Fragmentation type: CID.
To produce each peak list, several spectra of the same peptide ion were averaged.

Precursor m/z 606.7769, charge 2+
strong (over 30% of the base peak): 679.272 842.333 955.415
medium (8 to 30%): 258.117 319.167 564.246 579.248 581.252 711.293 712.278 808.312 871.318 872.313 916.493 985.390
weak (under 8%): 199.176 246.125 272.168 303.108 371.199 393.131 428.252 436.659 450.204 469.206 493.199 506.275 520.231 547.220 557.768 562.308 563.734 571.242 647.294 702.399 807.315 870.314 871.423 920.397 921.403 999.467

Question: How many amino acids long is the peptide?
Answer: Length: 10 residues.

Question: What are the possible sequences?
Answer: AWLYDNMGSR
Estimated probability: 0.99

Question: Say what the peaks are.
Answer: 319.17 y3 | 450.20 y4 | 564.25 y5 | 679.27 y6 | 842.33 y7 | 955.42 y8 | 571.24 y9 2+ | 258.12 b2 | 371.20 b3 | 547.22 y5-NH3 | 469.21 y8-H2O 2+ | 303.11 NMG internal | 393.13 YDN internal